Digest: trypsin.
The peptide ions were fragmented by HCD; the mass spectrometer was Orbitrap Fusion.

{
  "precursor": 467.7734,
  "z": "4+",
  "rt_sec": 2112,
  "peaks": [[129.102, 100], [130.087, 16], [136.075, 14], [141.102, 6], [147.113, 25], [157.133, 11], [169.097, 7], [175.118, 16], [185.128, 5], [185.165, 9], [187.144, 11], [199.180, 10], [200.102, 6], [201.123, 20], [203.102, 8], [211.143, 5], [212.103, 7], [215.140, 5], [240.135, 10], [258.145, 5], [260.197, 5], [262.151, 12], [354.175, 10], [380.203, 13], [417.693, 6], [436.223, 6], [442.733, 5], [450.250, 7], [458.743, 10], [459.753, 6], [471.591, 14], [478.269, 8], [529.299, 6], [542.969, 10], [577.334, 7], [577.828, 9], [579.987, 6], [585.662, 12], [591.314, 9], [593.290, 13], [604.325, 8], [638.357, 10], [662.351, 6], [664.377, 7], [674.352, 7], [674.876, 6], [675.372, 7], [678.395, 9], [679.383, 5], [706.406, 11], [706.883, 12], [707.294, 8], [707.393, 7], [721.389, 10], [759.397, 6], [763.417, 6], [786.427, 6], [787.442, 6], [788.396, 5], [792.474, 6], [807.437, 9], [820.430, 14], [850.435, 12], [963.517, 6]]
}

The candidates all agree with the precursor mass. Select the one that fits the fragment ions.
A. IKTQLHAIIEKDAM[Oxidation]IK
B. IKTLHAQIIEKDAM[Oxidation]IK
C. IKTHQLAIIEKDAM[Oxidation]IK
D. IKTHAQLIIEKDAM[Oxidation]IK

B, i.e. IKTLHAQIIEKDAM[Oxidation]IK. Count of matched b and y ions: 11 for A, 14 for B, 11 for C and 12 for D.

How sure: 99%
Matched peaks:
m/z 147.11: y1
m/z 260.20: y2
m/z 478.27: y4
m/z 593.29: y5
m/z 721.39: y6
m/z 850.44: y7
m/z 963.52: y8
m/z 638.36: y11++
m/z 706.88: y12++
m/z 471.59: y12+++
m/z 763.42: y13++
m/z 542.97: y14+++
m/z 585.66: y15+++
m/z 792.47: b7
m/z 129.10: y1-H2O
m/z 130.09: y1-NH3
m/z 529.30: y5-CH4SO